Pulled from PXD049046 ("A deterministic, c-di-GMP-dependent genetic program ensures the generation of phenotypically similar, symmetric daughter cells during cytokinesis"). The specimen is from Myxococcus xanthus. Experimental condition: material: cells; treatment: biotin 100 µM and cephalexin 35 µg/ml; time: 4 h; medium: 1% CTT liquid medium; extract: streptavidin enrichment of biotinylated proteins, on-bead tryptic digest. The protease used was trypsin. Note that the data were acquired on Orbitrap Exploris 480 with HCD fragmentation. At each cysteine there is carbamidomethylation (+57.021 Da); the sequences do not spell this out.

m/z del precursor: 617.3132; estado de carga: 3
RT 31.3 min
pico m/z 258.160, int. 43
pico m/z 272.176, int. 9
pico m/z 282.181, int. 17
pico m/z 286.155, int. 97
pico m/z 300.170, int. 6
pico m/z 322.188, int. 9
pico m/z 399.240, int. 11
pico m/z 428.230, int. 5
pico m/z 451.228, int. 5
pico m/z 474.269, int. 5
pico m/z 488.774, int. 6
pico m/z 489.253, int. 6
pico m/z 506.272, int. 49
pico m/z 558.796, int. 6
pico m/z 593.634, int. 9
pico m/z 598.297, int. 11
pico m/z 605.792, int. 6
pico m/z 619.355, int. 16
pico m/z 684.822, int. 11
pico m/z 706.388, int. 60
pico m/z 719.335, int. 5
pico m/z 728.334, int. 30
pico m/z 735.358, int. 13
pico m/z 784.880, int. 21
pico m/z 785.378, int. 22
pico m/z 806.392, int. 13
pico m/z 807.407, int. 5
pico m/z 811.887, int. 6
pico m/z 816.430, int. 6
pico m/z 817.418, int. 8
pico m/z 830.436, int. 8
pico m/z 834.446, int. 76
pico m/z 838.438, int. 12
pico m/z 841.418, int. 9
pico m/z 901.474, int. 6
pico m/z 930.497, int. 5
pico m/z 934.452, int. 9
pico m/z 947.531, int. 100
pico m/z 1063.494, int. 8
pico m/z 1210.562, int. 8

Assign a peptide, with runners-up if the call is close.
APLLSSAFEQAHFEFR
Estimated confidence: high, 99%

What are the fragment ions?
y2 at 322.188, y3 at 451.228, y4 at 598.297, y5 at 735.358, y6 at 806.392, y7 at 934.452, y8 at 1063.494, y9 at 1210.562, y9++ at 605.792, y11++ at 684.822, y12++ at 728.334, y13++ at 784.880, y14++ at 841.418, y15+++ at 593.634, b3 at 282.181, y12-H2O++ at 719.335, y13++ iso1 at 785.378
Probable co-eluting peptide: VWLQSLPFSR/2 at m/z 616.84, with b2 at 286.155, b3 at 399.240, y4 at 506.272, y5 at 619.355, y6 at 706.388, y7 at 834.446, y8 at 947.531